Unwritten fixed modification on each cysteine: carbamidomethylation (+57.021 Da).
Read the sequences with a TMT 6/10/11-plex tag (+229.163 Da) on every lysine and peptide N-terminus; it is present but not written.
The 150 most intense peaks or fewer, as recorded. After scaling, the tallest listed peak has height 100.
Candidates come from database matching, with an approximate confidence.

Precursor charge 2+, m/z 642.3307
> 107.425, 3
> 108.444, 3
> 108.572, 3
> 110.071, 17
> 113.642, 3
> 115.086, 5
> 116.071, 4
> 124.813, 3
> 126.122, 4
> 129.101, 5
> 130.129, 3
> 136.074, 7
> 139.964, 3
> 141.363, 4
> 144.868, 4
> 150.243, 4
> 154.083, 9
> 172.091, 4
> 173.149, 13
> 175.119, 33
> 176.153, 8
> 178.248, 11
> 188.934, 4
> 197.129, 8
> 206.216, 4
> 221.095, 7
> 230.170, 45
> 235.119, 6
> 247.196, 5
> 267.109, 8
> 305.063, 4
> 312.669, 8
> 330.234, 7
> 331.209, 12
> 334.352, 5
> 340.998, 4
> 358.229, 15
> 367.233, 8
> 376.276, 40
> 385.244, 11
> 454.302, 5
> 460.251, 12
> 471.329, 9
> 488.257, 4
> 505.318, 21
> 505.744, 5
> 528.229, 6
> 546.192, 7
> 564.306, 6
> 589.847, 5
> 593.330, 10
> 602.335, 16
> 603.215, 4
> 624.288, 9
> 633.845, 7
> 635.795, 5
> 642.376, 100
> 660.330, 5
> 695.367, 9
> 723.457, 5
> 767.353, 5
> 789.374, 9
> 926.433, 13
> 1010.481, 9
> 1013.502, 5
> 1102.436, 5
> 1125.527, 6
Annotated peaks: 175.119 y1, 331.209 y3, 460.251 y4, 660.330 y6, 789.374 y7, 926.433 y8, 358.229 b1, 695.367 b4, 1010.481 b7, 505.744 b7^2+, 330.234 a1, 110.071 imm(H), 230.170 cleaved tag, 126.122 reporter, 130.129 reporter
Peptide call: QHEAEEGVR - very strong
Formula: C50[13C]4H87N16[15N]O19 | Explained intensity: 30% | Cleavages seen: 8 of 8 | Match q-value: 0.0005 | Neutral mass: 1282.647 Da | Order not shown by the fragments: none

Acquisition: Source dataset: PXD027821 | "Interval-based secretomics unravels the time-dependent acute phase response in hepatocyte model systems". Source species: Homo sapiens. Conditions of this sample: material: secretome (cell culture supernatant). Proteins were subjected to digestion with trypsin. What were the spectra measured on? Q Exactive.